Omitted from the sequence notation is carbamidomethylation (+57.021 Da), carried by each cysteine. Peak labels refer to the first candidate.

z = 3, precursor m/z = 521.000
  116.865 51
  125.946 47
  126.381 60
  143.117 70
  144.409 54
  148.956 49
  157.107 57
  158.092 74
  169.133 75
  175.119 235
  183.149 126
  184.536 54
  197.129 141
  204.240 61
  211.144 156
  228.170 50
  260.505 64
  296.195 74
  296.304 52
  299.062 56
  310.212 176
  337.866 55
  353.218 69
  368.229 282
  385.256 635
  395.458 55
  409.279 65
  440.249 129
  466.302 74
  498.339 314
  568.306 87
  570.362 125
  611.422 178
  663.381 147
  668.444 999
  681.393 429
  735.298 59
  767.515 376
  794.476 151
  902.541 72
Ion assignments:
- 175.119: y1+
- 385.256: y3+
- 498.339: y4+
- 611.422: y5+
- 668.444: y6+
- 767.515: y7+
- 211.144: b2+
- 310.212: b3+
- 409.279: b4+
- 466.302: b5+
- 681.393: b7+
- 794.476: b8+
- 157.107: y1-H2O+
- 158.092: y1-NH3+
- 368.229: y3-NH3+
- 663.381: b7-H2O+
- 183.149: a2+
- 169.133: internal-PV-CO
- 197.129: internal-PV
- 296.195: internal-PVV
- 353.218: internal-PVVG
- 440.249: internal-PVVGS
- 568.306: internal-PVVGSQ
First choice: LPVVGSQIVGLIPLR
Confidence: high
Mods: none | Molecular formula: C73H129N19O18 | Calculated mass: 1559.9763 Da | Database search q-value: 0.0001 | From protein: Formimidoyltransferase-cyclodeaminase (FTCD, A0A671YZ77) | Location: 262-276 | Organism: Sparus aurata

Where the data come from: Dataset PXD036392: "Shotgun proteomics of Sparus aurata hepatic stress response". The sample comes from Sparus aurata. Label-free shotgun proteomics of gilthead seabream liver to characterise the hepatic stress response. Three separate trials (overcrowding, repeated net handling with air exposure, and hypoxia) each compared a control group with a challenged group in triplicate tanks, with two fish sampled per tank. The sample: material: liver; trial: net handling; time: 45 days. The peptides result from digestion with trypsin. Run on Q Exactive.